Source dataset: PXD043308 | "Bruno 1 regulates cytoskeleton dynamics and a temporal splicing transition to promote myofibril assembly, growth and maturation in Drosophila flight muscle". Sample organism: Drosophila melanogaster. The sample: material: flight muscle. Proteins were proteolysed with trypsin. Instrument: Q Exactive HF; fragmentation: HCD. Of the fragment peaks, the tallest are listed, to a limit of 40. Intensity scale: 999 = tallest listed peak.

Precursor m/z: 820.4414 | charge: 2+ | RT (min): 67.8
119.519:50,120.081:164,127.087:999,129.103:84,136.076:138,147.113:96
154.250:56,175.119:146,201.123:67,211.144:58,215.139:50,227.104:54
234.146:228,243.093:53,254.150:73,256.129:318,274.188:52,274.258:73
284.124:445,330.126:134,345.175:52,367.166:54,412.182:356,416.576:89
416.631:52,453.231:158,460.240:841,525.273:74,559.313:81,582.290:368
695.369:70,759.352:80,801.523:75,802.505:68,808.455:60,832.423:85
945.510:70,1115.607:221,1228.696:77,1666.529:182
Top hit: (cam)-PEQLGLLWSVPESK [70%]; PE(cam)QLGLLWSVPESK [5%]
The fragments leave the site open.
Measured neutral mass: 1638.868 Da
Peak labels (first sequence):
119.519:50 <?>,120.081:164 <?>,127.087:999 <a1>,129.103:84 <y1-H2O>,136.076:138 <?>,147.113:96 <y1>
154.250:56 <?>,175.119:146 <?>,201.123:67 <?>,211.144:58 <?>,215.139:50 <?>,227.104:54 <PE internal>
234.146:228 <y2>,243.093:53 <?>,254.150:73 <?>,256.129:318 <a2>,274.188:52 <?>,274.258:73 <?>
284.124:445 <b2>,330.126:134 <?>,345.175:52 <y3-H2O>,367.166:54 <?>,412.182:356 <b3>,416.576:89 <?>
416.631:52 <?>,453.231:158 <?>,460.240:841 <y4>,525.273:74 <b4>,559.313:81 <y5>,582.290:368 <b5>
695.369:70 <b6>,759.352:80 <?>,801.523:75 <?>,802.505:68 <?>,808.455:60 <b7>,832.423:85 <y7>
945.510:70 <y8>,1115.607:221 <y10>,1228.696:77 <y11>,1666.529:182 <?>